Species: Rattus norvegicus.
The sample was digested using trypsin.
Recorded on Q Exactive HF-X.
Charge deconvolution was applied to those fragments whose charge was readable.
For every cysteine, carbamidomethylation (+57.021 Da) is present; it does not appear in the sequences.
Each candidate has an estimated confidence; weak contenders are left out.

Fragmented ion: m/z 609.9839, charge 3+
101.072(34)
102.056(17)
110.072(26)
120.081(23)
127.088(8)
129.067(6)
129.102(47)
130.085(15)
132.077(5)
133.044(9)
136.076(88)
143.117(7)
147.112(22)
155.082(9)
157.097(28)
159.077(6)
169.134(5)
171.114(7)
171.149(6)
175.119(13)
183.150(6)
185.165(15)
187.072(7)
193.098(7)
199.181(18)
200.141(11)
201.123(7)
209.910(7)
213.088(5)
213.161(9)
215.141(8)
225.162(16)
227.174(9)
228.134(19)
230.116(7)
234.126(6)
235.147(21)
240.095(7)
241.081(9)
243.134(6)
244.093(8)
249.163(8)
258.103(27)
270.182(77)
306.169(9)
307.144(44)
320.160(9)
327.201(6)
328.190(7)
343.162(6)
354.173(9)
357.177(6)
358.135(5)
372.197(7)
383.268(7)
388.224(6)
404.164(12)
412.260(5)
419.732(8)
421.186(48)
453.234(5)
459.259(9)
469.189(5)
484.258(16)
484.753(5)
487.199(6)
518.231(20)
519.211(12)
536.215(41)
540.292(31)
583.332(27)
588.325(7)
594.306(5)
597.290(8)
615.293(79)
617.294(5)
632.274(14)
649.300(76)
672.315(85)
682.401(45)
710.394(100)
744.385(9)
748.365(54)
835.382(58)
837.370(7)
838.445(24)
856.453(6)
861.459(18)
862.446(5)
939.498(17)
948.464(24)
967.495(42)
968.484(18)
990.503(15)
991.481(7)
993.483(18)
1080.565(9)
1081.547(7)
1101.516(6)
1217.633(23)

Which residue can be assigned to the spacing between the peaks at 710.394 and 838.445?
A gap of 128.051 fits glutamine (Q), residue mass 128.059.

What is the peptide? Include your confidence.
NRTPAAVQELVLDNCK
Confidence: 0.99

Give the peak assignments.
y1 = 147.112 | y2 = 307.144 | y3 = 421.186 | y4 = 536.215 | y5 = 649.300 | y6 = 748.365 | y7 = 861.459 | y8 = 990.503 | y10 = 1217.633 | b3 = 372.197 | b5 = 540.292 | b6 2+ = 306.169 | b7 = 710.394 | b8 = 838.445 | b8 2+ = 419.732 | b9 = 967.495 | b9 2+ = 484.258 | b10 = 1080.565 | y1-H2O = 129.102 | y1-NH3 = 130.085 | y3-NH3 = 404.164 | y5-NH3 = 632.274 | y9-NH3 = 1101.516 | b6-NH3 = 594.306 | a7 = 682.401 | a9 = 939.498 | int. VLD = 328.190 | int. LDN = 343.162 | int. VQE = 357.177 | Q immonium = 101.072 | E immonium = 102.056 | C(cam) immonium = 133.044